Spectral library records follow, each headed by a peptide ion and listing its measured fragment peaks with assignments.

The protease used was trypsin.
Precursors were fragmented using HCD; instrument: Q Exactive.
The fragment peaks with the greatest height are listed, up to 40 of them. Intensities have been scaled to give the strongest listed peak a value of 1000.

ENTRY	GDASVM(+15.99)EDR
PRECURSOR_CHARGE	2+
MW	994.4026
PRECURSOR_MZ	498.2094
m/z (Th),height,assignment
72.082,580,imm. V
84.081,673,
86.097,244,
117.103,147,
127.050,161,
129.102,1000,
130.086,170,
147.113,371,
159.076,196,
173.056,302,b2
175.119,298,y1
183.113,131,
186.087,127,
187.071,147,
193.097,162,
223.108,362,
244.093,146,b3
313.115,153,b4-H2O
318.178,158,
333.149,150,y5(2+)
334.107,153,
377.199,134,
419.188,144,y3
462.576,194,
462.909,124,
490.265,211,
502.226,191,y4-CH4SO
566.223,520,y4
590.326,265,
601.293,164,y5-CH4SO
662.318,322,
665.292,335,y5
666.308,125,
688.328,192,y6-CH4SO
747.363,224,
752.322,315,y6
755.368,379,
766.352,153,
850.441,127,
868.451,250,
Assignment confidence: 99%

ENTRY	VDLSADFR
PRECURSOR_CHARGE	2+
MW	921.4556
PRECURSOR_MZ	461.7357
m/z (Th),height,assignment
70.066,102,
72.082,617,imm. V
74.061,46,
84.045,80,
84.082,74,
86.097,1000,imm. L/I
96.876,61,
101.071,48,
102.056,76,
104.053,43,
110.072,32,
120.081,281,imm. F
129.103,82,
130.086,32,
136.076,58,
143.118,48,
147.113,60,
169.097,91,
175.119,131,y1
183.113,35,internal-LS-H2O
187.108,149,a2
197.128,49,
199.180,101,
201.123,65,internal-LS
215.103,229,b2
227.175,34,
235.107,38,
246.156,68,
292.129,59,
322.187,336,y2
437.216,73,y3
458.236,41,
508.250,121,y4
552.242,92,
568.781,46,
569.274,65,
595.283,322,y5
643.349,47,
708.365,253,y6
823.394,168,y7
Assignment confidence: 99%